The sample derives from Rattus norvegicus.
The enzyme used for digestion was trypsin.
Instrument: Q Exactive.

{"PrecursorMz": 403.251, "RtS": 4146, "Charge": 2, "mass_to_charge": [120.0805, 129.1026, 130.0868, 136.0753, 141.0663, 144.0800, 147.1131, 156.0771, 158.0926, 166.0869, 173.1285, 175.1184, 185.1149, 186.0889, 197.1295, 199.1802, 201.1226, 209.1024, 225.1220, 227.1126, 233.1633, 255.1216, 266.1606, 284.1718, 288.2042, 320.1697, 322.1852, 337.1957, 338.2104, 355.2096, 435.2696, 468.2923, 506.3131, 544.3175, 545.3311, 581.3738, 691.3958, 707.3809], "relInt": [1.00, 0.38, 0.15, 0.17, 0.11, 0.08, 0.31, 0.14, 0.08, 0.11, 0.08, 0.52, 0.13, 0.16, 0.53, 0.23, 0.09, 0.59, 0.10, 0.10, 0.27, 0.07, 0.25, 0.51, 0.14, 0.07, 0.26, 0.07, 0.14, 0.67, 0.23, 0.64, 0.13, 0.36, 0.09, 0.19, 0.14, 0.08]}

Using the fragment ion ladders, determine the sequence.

Precursor (2+) at m/z 403.251: neutral mass 804.487 Da.

y ions, from the C-terminus, starting at water plus a proton (19.018):
y1 147.1131: +128.0953 = K
y2 284.1718: +137.0587 = H
y3 355.2096: +71.0378 = A
y4 468.2923: +113.0827 = L/I
y5 581.3738: +113.0815 = L/I
Intact peptide (MH+) less the final y ion: 224.12 = an unread stretch

b ladder from the N-terminus, baseline proton = 1.007:
b? 225.1220: +224.1147 = an unread stretch
b? 338.2104: +113.0884 = L/I

These singly charged ions give only part of the sequence: (224.1147 Da)LLAHK. Read L as L or I.

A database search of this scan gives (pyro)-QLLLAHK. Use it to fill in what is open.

224.1147 = (pyro)-QL (calculated 224.116)
Its calculated mass is 804.486 Da, and the precursor gives 804.487.

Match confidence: almost certain
Assignments:
* 147.11 = y1
* 284.17 = y2
* 355.21 = y3
* 468.29 = y4
* 581.37 = y5
* 225.12 = b2
* 338.21 = b3
* 129.10 = y1-H2O
* 130.09 = y1-NH3
* 266.16 = y2-H2O
* 337.20 = y3-H2O
* 197.13 = a2
* 322.19 = internal LAH
* 435.27 = internal LLAH